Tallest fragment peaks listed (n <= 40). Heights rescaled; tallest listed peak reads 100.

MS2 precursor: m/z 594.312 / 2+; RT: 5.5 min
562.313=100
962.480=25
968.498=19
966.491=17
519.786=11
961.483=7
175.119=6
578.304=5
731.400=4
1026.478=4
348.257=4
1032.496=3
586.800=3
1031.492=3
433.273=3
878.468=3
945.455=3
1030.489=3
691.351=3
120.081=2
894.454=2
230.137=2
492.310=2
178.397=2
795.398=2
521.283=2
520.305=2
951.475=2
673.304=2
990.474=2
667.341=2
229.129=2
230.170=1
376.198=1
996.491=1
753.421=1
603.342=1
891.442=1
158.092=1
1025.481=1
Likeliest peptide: [+304.2071]-QSM[+15.9949]QFAR
Match probability: 90%
Monoisotopic mass: 1186.6089 Da; Bonds covered: 5 of 6; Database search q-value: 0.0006; Protein: Ubiquitin domain-containing protein DSK2 (DSK2, P48510); Species: Saccharomyces cerevisiae; Order not shown by the fragments: F5-A6
Labelled peaks: 120.08 -> imm F | 158.09 -> y1-NH3 | 175.12 -> y1 | 229.13 -> y2-NH3 | 376.20 -> y3-NH3 | 433.27 -> b1 | 492.31 -> a2 | 520.31 -> b2 | 521.28 -> y4 | 562.31 -> precursor-CH4SO 2+ | 603.34 -> b3-CH4SO | 667.34 -> b3 | 691.35 -> y6-CH4SO | 731.40 -> b4-CH4SO | 795.40 -> b4 | 878.47 -> b5-CH4SO

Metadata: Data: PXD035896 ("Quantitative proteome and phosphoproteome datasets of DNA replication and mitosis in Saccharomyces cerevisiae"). The sample originates from Saccharomyces cerevisiae. Cells harvested by centrifugation, rinsed with 20% TCA, digested, TMT-labelled and multiplexed; proteome and phosphopeptide-enriched fractions analysed on Orbitrap Fusion Lumos and Orbitrap Eclipse. The sample: strain: W303; material: cells; genotype: wild type; medium: YEPD (yeast extract, peptone, glucose); method: TMT isobaric labelling. Digestion: trypsin. Precursor fragmentation: HCD.